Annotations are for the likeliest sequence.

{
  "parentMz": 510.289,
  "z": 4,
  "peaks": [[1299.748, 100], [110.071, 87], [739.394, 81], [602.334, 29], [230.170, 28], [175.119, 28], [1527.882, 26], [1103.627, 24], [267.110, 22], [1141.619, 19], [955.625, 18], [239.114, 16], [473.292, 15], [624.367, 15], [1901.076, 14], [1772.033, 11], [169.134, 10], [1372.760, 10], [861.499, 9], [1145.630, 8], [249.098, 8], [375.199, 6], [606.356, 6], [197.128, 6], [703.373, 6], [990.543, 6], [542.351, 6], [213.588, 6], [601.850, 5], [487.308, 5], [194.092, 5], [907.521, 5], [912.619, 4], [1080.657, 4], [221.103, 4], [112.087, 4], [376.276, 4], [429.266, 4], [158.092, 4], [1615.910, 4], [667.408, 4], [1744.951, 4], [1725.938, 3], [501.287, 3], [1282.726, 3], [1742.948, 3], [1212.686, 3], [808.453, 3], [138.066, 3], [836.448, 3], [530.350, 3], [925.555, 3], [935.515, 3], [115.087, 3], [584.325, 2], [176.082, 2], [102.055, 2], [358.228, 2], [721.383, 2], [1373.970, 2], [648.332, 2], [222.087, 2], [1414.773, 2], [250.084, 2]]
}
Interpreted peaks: 102.055 immonium E | 110.071 immonium H | 112.087 immonium R-NH3 | 158.092 y1-NH3 | 169.134 PV-CO internal | 175.119 y1 | 197.128 PV internal | 230.170 whole tag | 239.114 a2 | 249.098 b2-H2O | 267.110 b2 | 375.199 y3 | 473.292 K(tmt)D internal | 487.308 EK(tmt) internal | 584.325 EK(tmt)D-H2O internal | 601.850 y8^2+ | 602.334 EK(tmt)D internal | 606.356 b3-H2O | 624.367 b3 | 721.383 b4-H2O | 739.394 b4 | 808.453 a5 | 836.448 b5 | 861.499 y5 | 907.521 a6 | 925.555 PVLEK(tmt)E internal | 935.515 b6 | 990.543 y6 | 1103.627 y7 | 1282.726 y9-NH3 | 1299.748 y9 | 1414.773 y10 | 1772.033 y11 | 1901.076 y12
Proposed peptide: HEK(tmt)DPVLEK(tmt)EAER
Confidence: 99%
Modified residues: a TMT 6/10/11-plex tag on K3 and a TMT 6/10/11-plex tag on K9
Protein match: Envoplakin (EVPL, Q92817)
Location: 1320-1332
Order not shown by the fragments: K9-E10, A11-E12

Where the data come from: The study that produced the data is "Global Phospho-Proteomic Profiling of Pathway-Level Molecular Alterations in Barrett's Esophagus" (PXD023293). The material is from Homo sapiens. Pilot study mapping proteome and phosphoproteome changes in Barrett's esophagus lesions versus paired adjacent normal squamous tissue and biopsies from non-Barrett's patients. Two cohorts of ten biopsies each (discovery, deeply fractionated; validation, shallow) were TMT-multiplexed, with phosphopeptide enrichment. Experimental condition: material: esophageal biopsy; multiplexed: Barrett's esophagus, paired adjacent normal and non-Barrett's control biopsies. Digest: trypsin. Recorded on Q Exactive HF-X. Fragments with a clear isotope pattern were recalculated as singly charged ions.